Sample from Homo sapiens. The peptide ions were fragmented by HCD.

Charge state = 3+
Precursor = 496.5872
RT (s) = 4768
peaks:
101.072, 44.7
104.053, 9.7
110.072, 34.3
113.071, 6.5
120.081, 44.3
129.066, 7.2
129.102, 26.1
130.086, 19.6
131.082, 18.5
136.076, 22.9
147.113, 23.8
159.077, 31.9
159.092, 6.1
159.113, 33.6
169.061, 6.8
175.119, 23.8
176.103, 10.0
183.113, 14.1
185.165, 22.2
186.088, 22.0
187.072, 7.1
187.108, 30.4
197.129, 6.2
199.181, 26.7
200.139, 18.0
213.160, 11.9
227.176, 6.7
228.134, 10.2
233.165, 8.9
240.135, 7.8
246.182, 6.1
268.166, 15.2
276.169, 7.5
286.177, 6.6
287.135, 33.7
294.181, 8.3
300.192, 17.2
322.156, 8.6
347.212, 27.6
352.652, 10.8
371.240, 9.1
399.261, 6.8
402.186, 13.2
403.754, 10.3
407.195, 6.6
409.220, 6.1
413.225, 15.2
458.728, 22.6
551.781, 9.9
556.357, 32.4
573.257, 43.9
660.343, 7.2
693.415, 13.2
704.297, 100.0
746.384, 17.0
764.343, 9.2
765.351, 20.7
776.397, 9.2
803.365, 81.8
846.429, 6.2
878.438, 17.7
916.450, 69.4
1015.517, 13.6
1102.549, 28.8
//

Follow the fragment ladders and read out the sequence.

The precursor has m/z 496.5872 and charge 3+, which gives a neutral mass of 1486.740 Da.

The y series is read from the C-terminus and starts from water plus a proton (19.018):
y1 175.119: +156.101 = R
y2 276.169: +101.050 = T
y3 413.225: +137.056 = H
y4 573.257: +160.032 = C(+57.02)
y5 704.297: +131.040 = M
y6 803.365: +99.068 = V
y7 916.450: +113.085 = L/I
y8 1015.517: +99.067 = V
y9 1102.549: +87.032 = S
Subtracting the last y ion from MH+: 385.20 = an open gap

Stepping through the b ions from the N-terminus, beginning from a proton (1.007):
b2 159.077: +158.070 = perhaps A + S, or G + T (order unknown)
b3 287.135: +128.058 = Q

Given the precursor mass, the b ion at 287.135 and the y ion at 1102.549 break bonds that are 99.07 apart: V

Result: {158.070}QVSVLVMC(cam)HTR, incomplete where a mass is shown. Any L could be I.

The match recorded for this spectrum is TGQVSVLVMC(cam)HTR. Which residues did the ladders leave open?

158.070 Da is TG, whose residues add up to 158.069.
Peptide mass: 1486.738 Da (calculated).

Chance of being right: 0.99
Peak annotations: 704.297 (y5); 803.365 (y6); 916.450 (y7); 101.072 (imm. Q); 573.257 (y4); 110.072 (imm. H); 287.135 (b3); 159.113 (VS-CO internal); 159.077 (b2); 187.108 (VS internal); 1102.549 (y9); 175.119 (y1); 458.728 (y7++); 185.165 (VL-CO internal); 186.088 (GQ internal); 131.082 (a2); 200.139 (QV-CO internal); 300.192 (SVL internal); 413.225 (y3); 268.166 (VSV-H2O internal); 1015.517 (y8); 402.186 (y6++); 213.160 (VL internal); 352.652 (y5++); 228.134 (QV internal); 551.781 (y9++); 104.053 (imm. M); 276.169 (y2); 399.261 (VSVL internal); 286.177 (VSV internal)